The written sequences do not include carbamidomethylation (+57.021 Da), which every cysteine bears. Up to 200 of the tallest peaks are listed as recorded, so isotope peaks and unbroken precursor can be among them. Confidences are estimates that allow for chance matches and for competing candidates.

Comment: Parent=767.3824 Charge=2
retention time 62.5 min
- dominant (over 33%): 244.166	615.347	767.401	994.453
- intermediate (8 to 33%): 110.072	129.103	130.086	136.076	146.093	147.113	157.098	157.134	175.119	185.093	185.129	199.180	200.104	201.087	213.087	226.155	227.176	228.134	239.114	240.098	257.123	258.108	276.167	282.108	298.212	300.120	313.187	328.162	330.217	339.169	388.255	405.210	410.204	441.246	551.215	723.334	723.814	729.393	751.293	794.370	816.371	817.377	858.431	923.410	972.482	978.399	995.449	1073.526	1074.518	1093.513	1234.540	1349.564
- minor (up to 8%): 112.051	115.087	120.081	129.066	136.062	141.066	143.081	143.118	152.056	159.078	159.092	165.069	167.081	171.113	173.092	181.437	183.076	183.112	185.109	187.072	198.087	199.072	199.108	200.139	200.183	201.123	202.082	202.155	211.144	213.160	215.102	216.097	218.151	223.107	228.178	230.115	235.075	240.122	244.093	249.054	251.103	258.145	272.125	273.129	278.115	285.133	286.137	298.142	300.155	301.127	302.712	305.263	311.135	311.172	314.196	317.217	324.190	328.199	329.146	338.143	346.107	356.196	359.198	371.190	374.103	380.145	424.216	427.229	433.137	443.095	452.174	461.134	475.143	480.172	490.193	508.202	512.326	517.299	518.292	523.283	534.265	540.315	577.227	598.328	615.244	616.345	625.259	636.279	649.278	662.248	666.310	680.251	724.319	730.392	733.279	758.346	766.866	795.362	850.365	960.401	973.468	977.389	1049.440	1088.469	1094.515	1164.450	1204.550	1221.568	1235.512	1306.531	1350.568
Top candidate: LAQQVAEASNYDPK
Assignment confidence: very high, 99%
Modified residues: none
Elemental formula: C66H104N18O24
Explained intensity: 29%
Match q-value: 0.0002
Organism: Caenorhabditis elegans
Order not fixed by the main ion series: L1-A2, S9-Y11
Peak identities: 129.103 y1-H2O, 130.086 y1-NH3, 136.076 Y immonium, 147.113 y1, 157.134 a2, 185.129 b2, 226.155 y2-H2O, 244.166 y2, 272.125 int AEA, 300.155 int VAE, 313.187 b3, 328.162 int AQQ, 356.196 int QQV, 359.198 y3, 371.190 int VAEA, 424.216 b4-NH3, 427.229 int AQQV, 441.246 b4, 480.172 int SNYD, 490.193 int NYDP, 523.283 b5-NH3, 540.315 b5, 666.310 y12-H2O 2+, 723.334 y6, 794.370 y7, 923.410 y8, 994.453 y9, 995.449 y9 13C, 1093.513 y10, 1094.515 y10 13C, 1204.550 y11-NH3, 1221.568 y11

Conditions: The study's record names Caenorhabditis elegans and Homo sapiens. The digest was prepared with trypsin. The instrument was Q Exactive HF, and the fragmentation method was HCD.